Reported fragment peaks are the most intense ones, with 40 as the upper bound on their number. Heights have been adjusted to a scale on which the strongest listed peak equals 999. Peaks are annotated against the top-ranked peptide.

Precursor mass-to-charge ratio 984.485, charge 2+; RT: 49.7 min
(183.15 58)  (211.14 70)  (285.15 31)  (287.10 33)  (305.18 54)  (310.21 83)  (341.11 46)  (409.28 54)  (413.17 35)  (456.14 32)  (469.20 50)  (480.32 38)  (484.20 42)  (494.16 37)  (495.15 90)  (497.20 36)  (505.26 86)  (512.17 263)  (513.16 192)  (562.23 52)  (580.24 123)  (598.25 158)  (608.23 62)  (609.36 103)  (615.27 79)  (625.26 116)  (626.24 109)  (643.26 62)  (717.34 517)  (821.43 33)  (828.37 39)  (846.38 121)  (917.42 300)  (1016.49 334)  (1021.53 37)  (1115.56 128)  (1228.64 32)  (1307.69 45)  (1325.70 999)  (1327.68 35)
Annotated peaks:
mz,ion
305.18,y(3)
505.26,y(5)
717.34,y(7)
846.38,y(8)
917.42,y(9)
1016.49,y(10)
1115.56,y(11)
1228.64,y(12)
1325.70,y(13)
643.26,b(7)
828.37,y(8)-H2O
1307.69,y(13)-H2O
341.11,b(4)-H2O
456.14,b(5)-NH3
512.17,b(6)-H2O
513.16,b(6)-NH3
625.26,b(7)-H2O
626.24,b(7)-NH3
615.27,a(7)
183.15,LP-CO internal
211.14,LP internal
285.15,NGL internal
287.10,GDN internal
310.21,PLV internal
409.28,PLVV internal
413.17,AEPD internal
480.32,PLVVA internal
484.20,PDAEA internal
609.36,PLVVAE internal
Best match: EGGDNGLPLVVAEPDAEASK, 90%
Modifications: none
Share of listed intensity explained: 85%
Backbone bonds with an ion: 9 of 19
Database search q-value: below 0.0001
From protein: Iron-sulfur cluster carrier protein (FRAAL6085, Q0RCW5)
Neutral mass: 1966.955 Da
Residues the ladder does not order: E1-L7, P14-D15, A16-E17, A18-K20

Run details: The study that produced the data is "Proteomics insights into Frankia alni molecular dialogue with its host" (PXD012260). Species: Frankia alni ACN14a. Sample conditions: strain: ACN14a. Enzymatic digestion was performed using trypsin. MS/MS acquired on Q Exactive.